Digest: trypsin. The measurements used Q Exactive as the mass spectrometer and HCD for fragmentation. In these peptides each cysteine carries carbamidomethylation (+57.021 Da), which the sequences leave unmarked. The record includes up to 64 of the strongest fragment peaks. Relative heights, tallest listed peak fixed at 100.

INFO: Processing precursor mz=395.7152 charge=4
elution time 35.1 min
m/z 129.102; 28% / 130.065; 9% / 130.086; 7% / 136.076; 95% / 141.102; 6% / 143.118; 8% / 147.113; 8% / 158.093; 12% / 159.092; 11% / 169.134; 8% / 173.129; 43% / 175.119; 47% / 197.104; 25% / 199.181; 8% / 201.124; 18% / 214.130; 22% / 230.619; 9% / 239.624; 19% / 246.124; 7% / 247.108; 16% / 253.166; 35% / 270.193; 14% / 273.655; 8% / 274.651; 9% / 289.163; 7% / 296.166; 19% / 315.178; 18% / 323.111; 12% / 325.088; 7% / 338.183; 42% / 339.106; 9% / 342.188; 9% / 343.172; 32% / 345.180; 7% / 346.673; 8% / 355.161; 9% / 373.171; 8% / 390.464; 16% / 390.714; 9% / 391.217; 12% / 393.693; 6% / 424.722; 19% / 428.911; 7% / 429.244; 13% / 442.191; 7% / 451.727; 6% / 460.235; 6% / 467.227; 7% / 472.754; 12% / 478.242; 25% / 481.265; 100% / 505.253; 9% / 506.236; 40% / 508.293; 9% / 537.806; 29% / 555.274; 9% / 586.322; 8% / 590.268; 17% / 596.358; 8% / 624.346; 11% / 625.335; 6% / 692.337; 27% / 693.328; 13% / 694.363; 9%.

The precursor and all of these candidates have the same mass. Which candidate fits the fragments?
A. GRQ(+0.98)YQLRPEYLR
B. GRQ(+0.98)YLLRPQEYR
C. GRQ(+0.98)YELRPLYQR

B

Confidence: 95%
Assigned peaks: 481.265 [y7(2+)] | 136.076 [Imm-Y] | 175.119 [y1] | 338.183 [y2] | 506.236 [b4] | 343.172 [b3] | 537.806 [y8(2+)] | 692.337 [y5] | 478.242 [a4] | 197.104 [b2-NH3] | 214.130 [b2] | 424.722 [y6(2+)] | 315.178 [a3] | 270.193 [int. LR] | 472.754 [y7-NH3(2+)] | 158.093 [y1-NH3] | 694.363 [b11-H2O(2+)] | 355.161 [int. PQE] | 346.673 [y5(2+)] | 467.227 [y3]